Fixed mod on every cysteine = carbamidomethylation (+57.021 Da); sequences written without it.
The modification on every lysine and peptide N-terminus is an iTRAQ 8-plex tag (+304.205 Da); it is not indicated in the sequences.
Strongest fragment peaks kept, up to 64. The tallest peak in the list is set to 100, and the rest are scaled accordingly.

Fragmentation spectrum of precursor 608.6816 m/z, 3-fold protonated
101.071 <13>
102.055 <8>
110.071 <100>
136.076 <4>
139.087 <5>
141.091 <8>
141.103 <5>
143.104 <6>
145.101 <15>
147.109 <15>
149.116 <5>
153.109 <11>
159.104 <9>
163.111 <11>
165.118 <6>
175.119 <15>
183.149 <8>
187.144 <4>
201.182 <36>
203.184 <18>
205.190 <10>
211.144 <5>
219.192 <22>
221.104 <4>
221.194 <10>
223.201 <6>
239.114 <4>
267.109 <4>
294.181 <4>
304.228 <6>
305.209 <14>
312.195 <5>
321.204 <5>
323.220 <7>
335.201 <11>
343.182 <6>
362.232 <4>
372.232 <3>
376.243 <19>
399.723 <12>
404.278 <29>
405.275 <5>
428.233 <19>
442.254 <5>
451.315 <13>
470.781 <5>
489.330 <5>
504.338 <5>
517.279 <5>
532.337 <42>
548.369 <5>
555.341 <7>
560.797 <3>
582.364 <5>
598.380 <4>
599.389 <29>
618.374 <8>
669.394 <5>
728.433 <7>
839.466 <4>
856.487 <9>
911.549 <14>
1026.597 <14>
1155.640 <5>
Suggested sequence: VQHEGLQEPLTLR, probability 99%
PTMs: only the fixed ones; Formula: C73[13C]7H134N23[15N]O24; Precursor error: +1.2 ppm; Intensity explained: 51%; Cleavages seen: 9 of 12; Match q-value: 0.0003; Neutral mass: 1823.023 Da; Residues whose order the peaks leave open: P9-L12
Peaks accounted for:
| m/z | ion |
|---|---|
| 175.12 | y1 |
| 599.39 | y5 |
| 728.43 | y6 |
| 856.49 | y7 |
| 1026.60 | y9 |
| 1155.64 | y10 |
| 404.28 | b1 |
| 532.34 | b2 |
| 669.39 | b3 |
| 335.20 | b3^2 |
| 399.72 | b4^2 |
| 428.23 | b5^2 |
| 582.36 | y5-NH3 |
| 839.47 | y7-NH3 |
| 504.34 | a2 |
| 183.15 | internal-PL-CO |
| 211.14 | internal-PL |
| 239.11 | internal-HE-CO |
| 267.11 | internal-HE |
| 101.07 | imm. Q |
| 102.06 | imm. E |
| 110.07 | imm. H |
| 305.21 | intact tag |

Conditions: The sample under study is from Capra hircus. Sample conditions: strain: Anhui white goat; material: ovary; itraq mix: prepubertal and pubertal ovaries. The peptides result from digestion with trypsin. The mass spectrometer used for acquisition was Q Exactive HF.